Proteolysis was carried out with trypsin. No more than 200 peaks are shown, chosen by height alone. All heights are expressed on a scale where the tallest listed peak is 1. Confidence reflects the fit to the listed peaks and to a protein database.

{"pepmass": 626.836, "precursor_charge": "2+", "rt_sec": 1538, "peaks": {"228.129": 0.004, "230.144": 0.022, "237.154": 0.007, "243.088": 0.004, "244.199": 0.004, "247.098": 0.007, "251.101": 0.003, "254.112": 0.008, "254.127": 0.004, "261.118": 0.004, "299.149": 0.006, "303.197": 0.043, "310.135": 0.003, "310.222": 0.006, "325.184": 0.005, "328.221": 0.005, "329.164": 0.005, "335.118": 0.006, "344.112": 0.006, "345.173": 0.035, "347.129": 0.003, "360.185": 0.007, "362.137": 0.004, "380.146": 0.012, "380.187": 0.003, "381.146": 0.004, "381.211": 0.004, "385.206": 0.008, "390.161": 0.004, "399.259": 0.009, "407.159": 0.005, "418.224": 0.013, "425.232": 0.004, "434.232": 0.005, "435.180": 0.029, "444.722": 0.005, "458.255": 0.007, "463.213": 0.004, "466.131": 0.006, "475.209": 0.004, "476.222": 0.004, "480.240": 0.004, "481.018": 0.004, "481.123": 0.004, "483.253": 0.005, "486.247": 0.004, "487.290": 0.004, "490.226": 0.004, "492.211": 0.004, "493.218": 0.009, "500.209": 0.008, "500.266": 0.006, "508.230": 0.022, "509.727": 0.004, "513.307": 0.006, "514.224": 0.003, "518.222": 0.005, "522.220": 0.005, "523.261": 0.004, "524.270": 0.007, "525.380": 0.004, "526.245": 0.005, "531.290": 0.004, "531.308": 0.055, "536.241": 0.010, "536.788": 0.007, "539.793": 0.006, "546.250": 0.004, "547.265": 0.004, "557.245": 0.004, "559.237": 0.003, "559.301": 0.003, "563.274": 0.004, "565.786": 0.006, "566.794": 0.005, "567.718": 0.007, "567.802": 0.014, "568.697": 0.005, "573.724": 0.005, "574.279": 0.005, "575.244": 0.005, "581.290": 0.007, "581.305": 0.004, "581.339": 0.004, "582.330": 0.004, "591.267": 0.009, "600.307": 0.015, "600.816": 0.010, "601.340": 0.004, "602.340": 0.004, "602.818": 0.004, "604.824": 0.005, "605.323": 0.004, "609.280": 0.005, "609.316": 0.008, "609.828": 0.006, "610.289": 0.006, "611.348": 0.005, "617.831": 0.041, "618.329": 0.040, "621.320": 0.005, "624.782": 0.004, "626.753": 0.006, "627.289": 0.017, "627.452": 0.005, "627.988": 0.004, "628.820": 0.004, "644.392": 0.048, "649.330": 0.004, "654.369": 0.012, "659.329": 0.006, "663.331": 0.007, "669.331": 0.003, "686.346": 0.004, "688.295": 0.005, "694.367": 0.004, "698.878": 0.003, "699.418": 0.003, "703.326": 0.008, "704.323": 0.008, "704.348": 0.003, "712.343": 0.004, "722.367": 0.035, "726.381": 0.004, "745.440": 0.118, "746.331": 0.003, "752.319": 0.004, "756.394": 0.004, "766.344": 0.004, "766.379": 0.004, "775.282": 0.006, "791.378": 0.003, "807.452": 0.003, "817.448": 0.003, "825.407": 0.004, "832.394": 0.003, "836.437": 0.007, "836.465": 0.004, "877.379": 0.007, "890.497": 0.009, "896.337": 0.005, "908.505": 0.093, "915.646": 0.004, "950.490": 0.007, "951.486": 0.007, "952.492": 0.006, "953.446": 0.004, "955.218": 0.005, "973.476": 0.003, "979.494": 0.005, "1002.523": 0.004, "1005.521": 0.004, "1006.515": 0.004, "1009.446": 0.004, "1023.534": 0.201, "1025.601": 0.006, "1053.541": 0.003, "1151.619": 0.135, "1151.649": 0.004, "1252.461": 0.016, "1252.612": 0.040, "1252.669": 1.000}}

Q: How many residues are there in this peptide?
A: Residues: 11.

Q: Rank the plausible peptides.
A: TKDYTILDGVK
Confidence: 0.99

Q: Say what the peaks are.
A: 1252.669 (precursor) | 1023.534 (y9) | 1151.619 (y10) | 745.440 (y7) | 908.505 (y8) | 531.308 (y5) | 644.392 (y6) | 303.197 (y3) | 617.831 (precursor-18^2+) | 618.329 (precursor-18^2+ 13C) | 345.173 (b3) | 722.367 (b6) | 230.144 (b2) | 508.230 (b4) | 567.802 (y10-17^2+) | 418.224 (y4) | 591.267 (b5-18) | 890.497 (y8-18) | 385.206 (internal-LDGV) | 950.490 (b8) | 581.290 (a5) | 951.486 (b8 13C) | 513.307 (y5-18) | 952.492 (b8 13C2) | 609.280 (b5) | 328.221 (internal-TIL) | 1006.515 (y9-17) | 480.240 (a4) | 694.367 (a6) | 490.226 (b4-18) | 1005.521 (y9-18) | 704.348 (b6-18) | 817.448 (b7-18)